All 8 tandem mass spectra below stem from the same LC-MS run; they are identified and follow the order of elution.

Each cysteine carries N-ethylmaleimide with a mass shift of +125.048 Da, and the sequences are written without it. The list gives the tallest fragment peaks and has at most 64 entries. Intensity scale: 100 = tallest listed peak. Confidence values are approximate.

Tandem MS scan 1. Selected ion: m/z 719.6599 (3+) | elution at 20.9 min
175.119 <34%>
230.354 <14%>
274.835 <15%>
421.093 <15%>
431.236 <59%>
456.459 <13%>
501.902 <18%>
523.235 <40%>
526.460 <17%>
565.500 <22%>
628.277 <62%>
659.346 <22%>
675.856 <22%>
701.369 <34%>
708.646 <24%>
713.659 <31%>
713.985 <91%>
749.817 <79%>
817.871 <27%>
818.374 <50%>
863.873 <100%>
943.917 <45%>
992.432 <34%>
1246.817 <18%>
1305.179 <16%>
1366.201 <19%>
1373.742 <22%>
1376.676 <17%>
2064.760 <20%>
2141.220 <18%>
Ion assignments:
y1	175.119
y3	431.236
b4	523.235
b11++	628.277
y5	659.346
prec-H2O+++	713.659
prec-NH3+++	713.985
b13++	749.817
y14++	817.871
y14++ M+1	818.374
b15++	863.873
y16++	943.917
Proposed peptides:
* NRHDSSSAREDQDLDQQR (highly likely, 90%)
Elemental formula: C82H133N33O36 | Precursor mass error: -0.6 ppm | Precursor neutral mass: 2155.958 Da

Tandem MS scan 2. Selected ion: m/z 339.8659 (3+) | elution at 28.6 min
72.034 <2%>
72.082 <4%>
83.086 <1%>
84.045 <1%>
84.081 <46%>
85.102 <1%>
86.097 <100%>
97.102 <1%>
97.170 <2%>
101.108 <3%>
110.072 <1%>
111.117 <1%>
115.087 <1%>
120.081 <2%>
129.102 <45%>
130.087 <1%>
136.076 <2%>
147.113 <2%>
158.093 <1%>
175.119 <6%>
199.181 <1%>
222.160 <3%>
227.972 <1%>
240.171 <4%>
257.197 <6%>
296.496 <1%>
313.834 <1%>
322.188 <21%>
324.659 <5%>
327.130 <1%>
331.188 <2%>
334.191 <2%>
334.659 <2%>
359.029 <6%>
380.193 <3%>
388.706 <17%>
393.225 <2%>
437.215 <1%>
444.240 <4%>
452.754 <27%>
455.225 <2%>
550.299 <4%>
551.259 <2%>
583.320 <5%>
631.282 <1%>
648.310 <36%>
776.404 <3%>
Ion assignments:
imm. K-NH3	84.081
imm. L/I	86.097
imm. K	101.108
imm. F	120.081
y1-NH3	158.093
y1	175.119
internal KK	257.197
y2	322.188
y5++	324.659
internal PND	327.130
prec-NH3+++	334.191
y6-NH3++	380.193
y6++	388.706
y3	437.215
y7-NH3++	444.240
y7++	452.754
internal KPND	455.225
y4	551.259
y5-NH3	631.282
y5	648.310
y6	776.404
Proposed peptides:
* IKKPNDFR (almost certain, 99%)
Elemental formula: C46H76N14O12 | Precursor mass error: -0.8 ppm | Precursor neutral mass: 1016.576 Da

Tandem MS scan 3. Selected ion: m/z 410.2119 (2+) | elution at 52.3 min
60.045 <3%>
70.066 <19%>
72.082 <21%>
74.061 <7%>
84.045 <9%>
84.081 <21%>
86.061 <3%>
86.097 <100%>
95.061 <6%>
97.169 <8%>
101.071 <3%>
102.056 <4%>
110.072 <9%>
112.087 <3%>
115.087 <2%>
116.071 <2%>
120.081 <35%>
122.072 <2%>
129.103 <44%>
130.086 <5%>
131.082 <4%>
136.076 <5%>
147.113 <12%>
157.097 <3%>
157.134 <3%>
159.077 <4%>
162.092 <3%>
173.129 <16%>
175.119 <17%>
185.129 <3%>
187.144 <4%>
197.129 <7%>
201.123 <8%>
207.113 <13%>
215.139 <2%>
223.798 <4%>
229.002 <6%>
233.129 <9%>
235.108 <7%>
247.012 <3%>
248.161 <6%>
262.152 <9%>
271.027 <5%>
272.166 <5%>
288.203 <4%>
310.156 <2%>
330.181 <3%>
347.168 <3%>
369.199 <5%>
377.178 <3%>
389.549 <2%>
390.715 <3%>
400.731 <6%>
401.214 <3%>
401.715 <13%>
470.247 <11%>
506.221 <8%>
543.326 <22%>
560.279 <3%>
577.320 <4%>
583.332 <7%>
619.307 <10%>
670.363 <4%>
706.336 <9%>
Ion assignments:
imm. S	60.045
imm. E-H2O	84.045
imm. L/I	86.097
imm. E	102.056
imm. R-NH3	112.087
a2	173.129
y1	175.119
b2	201.123
y2	262.152
y5++	310.156
y3	377.178
y4	506.221
y5	619.307
y6	706.336
Proposed peptides:
* LSIEDSR (highly likely, 90%)
Elemental formula: C33H58N10O14 | Precursor mass error: -5.1 ppm | Precursor neutral mass: 818.409 Da

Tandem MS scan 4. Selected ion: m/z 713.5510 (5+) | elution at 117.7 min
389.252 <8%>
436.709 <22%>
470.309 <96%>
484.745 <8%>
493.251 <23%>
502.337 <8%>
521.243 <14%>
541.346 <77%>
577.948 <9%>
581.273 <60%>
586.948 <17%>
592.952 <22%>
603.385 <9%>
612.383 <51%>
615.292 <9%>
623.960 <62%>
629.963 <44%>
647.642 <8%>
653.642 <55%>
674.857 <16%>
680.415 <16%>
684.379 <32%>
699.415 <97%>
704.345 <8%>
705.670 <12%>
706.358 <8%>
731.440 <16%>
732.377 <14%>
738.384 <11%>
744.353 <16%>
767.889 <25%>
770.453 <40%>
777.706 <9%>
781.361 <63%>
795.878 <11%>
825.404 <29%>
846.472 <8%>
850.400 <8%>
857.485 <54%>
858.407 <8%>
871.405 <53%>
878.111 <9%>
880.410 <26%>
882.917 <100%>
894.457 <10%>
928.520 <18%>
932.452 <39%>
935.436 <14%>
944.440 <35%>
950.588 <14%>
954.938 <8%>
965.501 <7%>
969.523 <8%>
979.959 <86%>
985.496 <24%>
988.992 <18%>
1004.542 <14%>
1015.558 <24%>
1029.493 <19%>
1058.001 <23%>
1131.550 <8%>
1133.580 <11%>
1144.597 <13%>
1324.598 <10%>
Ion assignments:
y4	470.309
b16+++	521.243
y5	541.346
y6	612.383
b19+++	629.963
b20+++	653.642
y7	699.415
b22+++	705.670
y8	770.453
b16++	781.361
b26+++	850.400
y9	857.485
b18-H2O++	871.405
b18++	880.410
y19-NH3++	894.457
y10	928.520
b19-H2O++	935.436
b19++	944.440
b20++	979.959
y11	1015.558
b21++	1029.493
b22++	1058.001
y12	1144.597
Proposed peptides:
* TTVAHDSHVFHSGAGGPTQAVGFSAESASASAAPVVR (highly likely, 90%)
Elemental formula: C153H235N47O52 | Precursor mass error: -0.1 ppm | Precursor neutral mass: 3562.719 Da

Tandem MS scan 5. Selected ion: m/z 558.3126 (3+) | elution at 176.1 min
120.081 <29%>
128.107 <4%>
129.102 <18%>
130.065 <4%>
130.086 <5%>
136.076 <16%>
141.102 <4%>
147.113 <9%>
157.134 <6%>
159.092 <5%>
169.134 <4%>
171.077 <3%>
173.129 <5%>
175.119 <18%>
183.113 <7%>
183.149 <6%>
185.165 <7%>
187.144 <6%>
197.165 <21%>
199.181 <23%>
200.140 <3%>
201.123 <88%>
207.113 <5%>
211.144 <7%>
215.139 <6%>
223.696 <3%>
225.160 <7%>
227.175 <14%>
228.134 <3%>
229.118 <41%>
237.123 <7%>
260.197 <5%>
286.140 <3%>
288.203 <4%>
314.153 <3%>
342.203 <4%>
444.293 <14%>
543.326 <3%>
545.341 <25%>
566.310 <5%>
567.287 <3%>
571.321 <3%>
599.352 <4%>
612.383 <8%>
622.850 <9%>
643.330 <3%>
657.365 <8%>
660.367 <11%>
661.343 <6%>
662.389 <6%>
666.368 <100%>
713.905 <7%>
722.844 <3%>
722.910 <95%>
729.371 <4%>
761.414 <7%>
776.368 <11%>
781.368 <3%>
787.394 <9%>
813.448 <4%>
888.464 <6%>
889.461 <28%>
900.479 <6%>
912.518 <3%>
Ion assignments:
y1	175.119
internal LI-CO	199.181
a2	201.123
internal LI	227.175
b2	229.118
y2	288.203
b3	342.203
y4	444.293
y5	545.341
y10++	566.310
y11++	622.850
y12-H2O++	657.365
y6	660.367
y12++	666.368
y13-H2O++	713.905
y13++	722.910
y7	761.414
b7	813.448
b8	912.518
Proposed peptides:
* DLISLRDVTDTGVLR (almost certain, 99%)
Elemental formula: C71H125N21O25 | Precursor mass error: +0.3 ppm | Precursor neutral mass: 1671.916 Da

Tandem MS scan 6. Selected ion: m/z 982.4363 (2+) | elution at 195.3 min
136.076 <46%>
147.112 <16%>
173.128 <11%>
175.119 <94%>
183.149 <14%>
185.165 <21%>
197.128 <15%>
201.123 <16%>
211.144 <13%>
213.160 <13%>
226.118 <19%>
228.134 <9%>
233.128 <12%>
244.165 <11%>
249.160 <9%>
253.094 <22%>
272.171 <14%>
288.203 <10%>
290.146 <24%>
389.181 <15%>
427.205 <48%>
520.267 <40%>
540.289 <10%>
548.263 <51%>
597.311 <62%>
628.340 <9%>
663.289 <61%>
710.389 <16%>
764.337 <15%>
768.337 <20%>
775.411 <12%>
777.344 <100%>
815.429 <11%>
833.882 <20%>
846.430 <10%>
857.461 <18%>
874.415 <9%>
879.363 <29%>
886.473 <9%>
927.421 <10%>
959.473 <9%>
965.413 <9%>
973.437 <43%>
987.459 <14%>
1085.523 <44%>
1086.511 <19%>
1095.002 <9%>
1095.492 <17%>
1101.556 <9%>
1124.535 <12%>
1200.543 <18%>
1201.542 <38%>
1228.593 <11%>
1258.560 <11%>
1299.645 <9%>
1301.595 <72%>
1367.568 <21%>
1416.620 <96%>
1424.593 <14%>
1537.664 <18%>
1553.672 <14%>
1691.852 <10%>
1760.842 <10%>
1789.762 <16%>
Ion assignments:
y1	175.119
internal HD	253.094
y2	290.146
y3	427.205
a4	520.267
y4	540.289
b4	548.263
y5	597.311
b5	663.289
y6	710.389
b6	764.337
y12-H2O++	768.337
y12++	777.344
y13++	833.882
y7	857.461
b7	879.363
prec-H2O++	973.437
y8	1085.523
y9	1200.543
y10	1301.595
b10	1367.568
y11	1416.620
b11	1424.593
b12	1537.664
y12	1553.672
b14	1789.762
Proposed peptides:
* [Gln->pyro-Glu]-QWLHDTDCFLGIHDR (highly likely, 90%)
Elemental formula: C88H122N24O26S | Precursor mass error: -5.2 ppm | Precursor neutral mass: 1962.858 Da

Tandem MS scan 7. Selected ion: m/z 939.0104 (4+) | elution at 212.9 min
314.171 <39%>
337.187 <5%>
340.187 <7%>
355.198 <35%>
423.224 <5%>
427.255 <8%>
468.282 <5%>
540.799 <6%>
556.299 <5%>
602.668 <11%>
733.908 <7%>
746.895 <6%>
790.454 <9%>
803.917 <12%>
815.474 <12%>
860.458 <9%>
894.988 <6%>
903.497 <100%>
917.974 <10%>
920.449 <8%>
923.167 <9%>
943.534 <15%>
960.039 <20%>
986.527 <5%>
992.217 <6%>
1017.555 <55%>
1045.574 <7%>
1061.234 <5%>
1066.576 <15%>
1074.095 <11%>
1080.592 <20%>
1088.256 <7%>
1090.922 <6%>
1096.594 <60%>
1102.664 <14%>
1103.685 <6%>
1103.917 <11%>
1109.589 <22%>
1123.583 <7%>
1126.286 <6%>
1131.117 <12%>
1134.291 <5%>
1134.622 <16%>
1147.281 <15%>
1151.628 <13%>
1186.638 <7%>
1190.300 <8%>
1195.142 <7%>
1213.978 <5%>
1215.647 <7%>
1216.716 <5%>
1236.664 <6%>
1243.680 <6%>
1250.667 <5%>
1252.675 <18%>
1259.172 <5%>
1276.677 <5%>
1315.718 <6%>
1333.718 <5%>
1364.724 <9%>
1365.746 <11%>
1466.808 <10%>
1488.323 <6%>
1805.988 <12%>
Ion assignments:
b3	314.171
internal IPE	340.187
b4	427.255
y9++	540.799
b5	556.299
y16+++	602.668
y13++	733.908
b13++	746.895
y14++	790.454
b14++	803.917
y7	815.474
b15++	860.458
y16-NH3++	894.988
y16++	903.497
b16++	917.974
y24+++	923.167
y8	943.534
y17++	960.039
b9	986.527
y18++	1017.555
y28+++	1066.576
y19++	1074.095
y9	1080.592
y29+++	1109.589
b10	1123.583
y20++	1131.117
y30+++	1147.281
y10	1151.628
y21-NH3++	1186.638
y31+++	1190.300
y21++	1195.142
y32+++	1213.978
b11	1236.664
y22-NH3++	1250.667
y11	1252.675
y22++	1259.172
y23++	1315.718
b12	1364.724
y13	1466.808
y26-H2O++	1488.323
y16	1805.988
Proposed peptides:
* LAELEM[Oxidation]GLLHLQQNIDIPEITLTAHQTVNNVIR (highly likely, 90%)
Elemental formula: C164H274N46O52S | Precursor mass error: +5.2 ppm | Precursor neutral mass: 3752.012 Da

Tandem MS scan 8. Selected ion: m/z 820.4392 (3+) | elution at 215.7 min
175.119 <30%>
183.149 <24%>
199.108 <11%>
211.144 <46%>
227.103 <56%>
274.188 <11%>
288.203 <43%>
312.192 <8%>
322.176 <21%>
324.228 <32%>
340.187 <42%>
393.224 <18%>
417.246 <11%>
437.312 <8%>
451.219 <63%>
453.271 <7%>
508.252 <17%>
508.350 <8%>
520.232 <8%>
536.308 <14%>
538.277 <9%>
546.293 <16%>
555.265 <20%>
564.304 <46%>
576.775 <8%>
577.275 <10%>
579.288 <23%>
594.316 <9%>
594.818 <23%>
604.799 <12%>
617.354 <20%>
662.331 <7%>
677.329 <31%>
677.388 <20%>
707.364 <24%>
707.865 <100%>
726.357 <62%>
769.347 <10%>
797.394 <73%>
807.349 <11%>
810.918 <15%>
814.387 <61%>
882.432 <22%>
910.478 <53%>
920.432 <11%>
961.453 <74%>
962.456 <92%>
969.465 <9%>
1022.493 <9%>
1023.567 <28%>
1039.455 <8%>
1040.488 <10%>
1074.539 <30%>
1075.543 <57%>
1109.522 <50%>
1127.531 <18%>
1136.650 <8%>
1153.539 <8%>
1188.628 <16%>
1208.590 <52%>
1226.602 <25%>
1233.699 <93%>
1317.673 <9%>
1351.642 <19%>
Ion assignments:
y1	175.119
internal PLL	324.228
y3	393.224
internal PLLL	437.312
y4	508.252
internal PLLLA	508.350
b12-H2O++	555.265
y5	579.288
b13-H2O++	604.799
y11++	617.354
b14++	662.331
y6	726.357
b8	769.347
y7	797.394
b9	882.432
y8	910.478
b10	969.465
b11-H2O	1022.493
y9	1023.567
b12-H2O	1109.522
b12	1127.531
y10	1136.650
b13-H2O	1208.590
b13	1226.602
y11	1233.699
Proposed peptides:
* AASSVHTDISASVPLLLAFADFAR (almost certain, 99%)
Elemental formula: C111H175N29O34 | Precursor mass error: +4.1 ppm | Precursor neutral mass: 2458.296 Da

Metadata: The sample derives from Drosophila melanogaster. Conditions of this sample: strain: S2R+; material: cells; genotype: control knockdown (lacZ dsRNA). Peptides were generated by digestion with trypsin. Setup: Q Exactive Plus, HCD.